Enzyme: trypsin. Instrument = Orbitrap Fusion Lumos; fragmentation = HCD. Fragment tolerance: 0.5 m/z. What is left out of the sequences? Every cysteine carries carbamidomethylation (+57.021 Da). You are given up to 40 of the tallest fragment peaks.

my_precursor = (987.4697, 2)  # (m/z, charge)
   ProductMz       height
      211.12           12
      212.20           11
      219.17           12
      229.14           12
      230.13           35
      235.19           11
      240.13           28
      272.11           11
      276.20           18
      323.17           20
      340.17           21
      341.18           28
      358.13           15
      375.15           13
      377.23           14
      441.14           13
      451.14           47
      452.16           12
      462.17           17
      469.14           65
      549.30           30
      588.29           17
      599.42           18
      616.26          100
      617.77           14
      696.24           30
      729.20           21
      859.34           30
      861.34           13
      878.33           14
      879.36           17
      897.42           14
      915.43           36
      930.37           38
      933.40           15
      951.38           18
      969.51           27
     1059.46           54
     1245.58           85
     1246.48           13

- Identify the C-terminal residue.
  Lysine, symbol K.

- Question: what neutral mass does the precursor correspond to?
  1972.925 Da, obtained as 2 × (m/z − 1.00728).

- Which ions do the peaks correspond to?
  y2 +EK (276.20), y3 +V (375.15), y4 +S (462.17), y5 +S (549.30), y6 +F (696.24), y7 +Y (859.34), y8 +A (930.37), y9 +E (1059.46), y10 +W (1245.58), b2 +[-17.0265]-QQ (240.13), b3 +T (341.18), b4 +Q (469.14), b5 +F (616.26), b6 +L (729.20), b7 +W (915.43), y3-NH3 (358.13), b3-H2O (323.17), b4-H2O (451.14), b5-NH3 (599.42), b7-H2O (897.42), a4 (441.14), a5 (588.29), y10 M+1 (1246.48)

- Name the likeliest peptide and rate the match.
  [-17.0265]-QQTQFLWEAYFSSVEK
Assignment confidence: secure, 99%

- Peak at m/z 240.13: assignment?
  At m/z 240.13: b2, corresponding to the first 2 residues (QQ), charge 1+.

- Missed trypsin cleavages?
  No.

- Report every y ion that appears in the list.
  y2, y3, y4, y5, y6, y7, y8, y9 and y10.